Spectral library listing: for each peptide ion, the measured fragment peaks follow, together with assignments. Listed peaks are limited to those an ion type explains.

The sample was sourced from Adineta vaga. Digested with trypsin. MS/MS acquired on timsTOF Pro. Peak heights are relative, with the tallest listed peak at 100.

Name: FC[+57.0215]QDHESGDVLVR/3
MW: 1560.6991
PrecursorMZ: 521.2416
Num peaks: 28
274.187 8 y2
308.107 6 b2
387.274 17 y3
404.122 7 int C[+57.0215]QD
486.341 39 y4
541.184 11 int C[+57.0215]QDH
554.773 5 y10-H2O²⁺
563.781 13 y10²⁺
584.342 10 y5-NH3
601.368 9 y5
618.801 19 y11-H2O²⁺
658.390 30 y6
660.256 7 a5
688.253 7 b5
698.816 19 y12-H2O²⁺
727.406 7 y7-H2O
745.423 73 y7
856.449 11 y8-H2O
874.464 58 y8
1011.523 55 y9
1076.374 10 b9
1108.541 9 y10-H2O
1126.550 11 y10
1236.592 42 y11-H2O
1254.609 21 y11
1396.621 37 y12-H2O
1414.640 100 y12
1561.703 4 parent
Assignment confidence: firm

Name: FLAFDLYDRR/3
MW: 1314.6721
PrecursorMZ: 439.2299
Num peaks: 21
219.115 3 int AF
233.165 3 a2
314.193 3 y2-NH3
331.223 7 y2
334.144 15 int AFD
429.217 2 y3-NH3
446.253 5 y3
447.226 2 int LAFD
492.750 3 y7²⁺
584.811 28 y9²⁺
592.281 15 y4-NH3
609.314 5 y4
705.364 3 y5-NH3
722.396 8 y5
819.418 2 y6-H2O
820.392 13 y6-NH3
837.423 4 y6
967.453 4 b8-H2O
1038.508 3 y8-NH3
1055.530 100 y8
1168.615 53 y9
Assignment confidence: firm

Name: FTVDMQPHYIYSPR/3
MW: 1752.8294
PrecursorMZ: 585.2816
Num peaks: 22
221.132 3 a2
231.112 3 b2-H2O
249.123 4 b2
316.153 7 int TVD
375.133 2 int DMQ
474.203 3 int VDMQ
511.270 2 int PHYI
522.273 8 y4
572.292 4 y9-NH3²⁺
572.789 5 y9-NH3²⁺ iso1
580.799 5 y9²⁺
635.353 25 y5
798.419 19 y6
935.473 18 y7
1032.527 55 y8
1160.579 7 y9
1291.630 19 y10
1388.653 4 y11-H2O
1406.653 69 y11
1505.726 100 y12
1588.760 8 y13-H2O
1606.768 51 y13
Assignment confidence: firm